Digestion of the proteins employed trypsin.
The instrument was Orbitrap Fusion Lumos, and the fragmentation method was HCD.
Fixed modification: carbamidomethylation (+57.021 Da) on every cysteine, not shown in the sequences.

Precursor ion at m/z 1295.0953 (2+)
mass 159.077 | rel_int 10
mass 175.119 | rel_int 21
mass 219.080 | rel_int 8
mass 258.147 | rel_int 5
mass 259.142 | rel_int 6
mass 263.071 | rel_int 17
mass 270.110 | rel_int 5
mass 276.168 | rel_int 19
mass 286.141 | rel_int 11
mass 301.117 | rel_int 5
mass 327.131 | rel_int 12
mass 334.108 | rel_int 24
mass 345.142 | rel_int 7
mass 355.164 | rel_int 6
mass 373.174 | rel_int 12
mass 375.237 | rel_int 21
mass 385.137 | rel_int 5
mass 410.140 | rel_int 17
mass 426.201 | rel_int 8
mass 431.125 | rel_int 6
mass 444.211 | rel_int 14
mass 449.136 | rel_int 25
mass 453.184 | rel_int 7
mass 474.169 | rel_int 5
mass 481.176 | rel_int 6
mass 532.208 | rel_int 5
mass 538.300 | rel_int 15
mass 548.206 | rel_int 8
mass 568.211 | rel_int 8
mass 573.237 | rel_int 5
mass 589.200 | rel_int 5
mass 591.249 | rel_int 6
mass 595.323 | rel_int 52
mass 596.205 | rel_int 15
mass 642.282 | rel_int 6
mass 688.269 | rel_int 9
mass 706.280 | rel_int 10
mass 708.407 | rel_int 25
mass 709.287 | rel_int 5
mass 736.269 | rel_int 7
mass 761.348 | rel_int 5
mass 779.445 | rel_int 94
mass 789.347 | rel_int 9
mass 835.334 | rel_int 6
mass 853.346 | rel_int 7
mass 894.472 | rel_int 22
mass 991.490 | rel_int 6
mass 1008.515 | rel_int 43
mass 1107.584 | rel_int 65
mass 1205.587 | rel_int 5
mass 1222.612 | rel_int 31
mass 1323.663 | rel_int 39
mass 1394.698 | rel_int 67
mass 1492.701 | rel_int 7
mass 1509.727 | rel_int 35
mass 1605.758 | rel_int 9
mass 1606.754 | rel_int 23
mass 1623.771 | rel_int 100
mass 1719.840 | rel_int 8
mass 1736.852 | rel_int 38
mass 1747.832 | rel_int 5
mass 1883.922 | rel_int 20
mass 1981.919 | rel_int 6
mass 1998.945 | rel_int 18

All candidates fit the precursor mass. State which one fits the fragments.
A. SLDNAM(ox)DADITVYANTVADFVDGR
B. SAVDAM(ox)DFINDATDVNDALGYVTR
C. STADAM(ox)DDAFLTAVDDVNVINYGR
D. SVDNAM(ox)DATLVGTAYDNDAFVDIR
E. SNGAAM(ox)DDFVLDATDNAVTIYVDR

Answer B: SAVDAM(ox)DFINDATDVNDALGYVTR. Matched b and y ions stand at 1 for A, 25 for B, 1 for C, 1 for D and 2 for E.

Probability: 99%
Identified fragments: b2 at 159.077, y1 at 175.119, int. AM(ox) at 219.080, b3 at 258.147, y2-NH3 at 259.142, int. M(ox)D at 263.071, y2 at 276.168, int. AVD at 286.141, int. NDA at 301.117, int. DAM(ox) at 334.108, b4-H2O at 355.164, b4 at 373.174, y3 at 375.237, int. M(ox)DF at 410.140, b5-H2O at 426.201, b5 at 444.211, int. DAM(ox)D at 449.136, int. AM(ox)DF at 481.176, y4 at 538.300, b6-H2O at 573.237, b6 at 591.249, y5 at 595.323, b7-H2O at 688.269, b7 at 706.280, y6 at 708.407, y7 at 779.445, b8-CH4SO at 789.347, b8-H2O at 835.334, b8 at 853.346, y8 at 894.472, y9-NH3 at 991.490, y9 at 1008.515, y10 at 1107.584, y11-NH3 at 1205.587, y11 at 1222.612, y12 at 1323.663, y13 at 1394.698, y14-NH3 at 1492.701, y14 at 1509.727, y15-H2O at 1605.758, y15-NH3 at 1606.754, y15 at 1623.771, y16-NH3 at 1719.840, y16 at 1736.852, y17 at 1883.922, y18-NH3 at 1981.919, y18 at 1998.945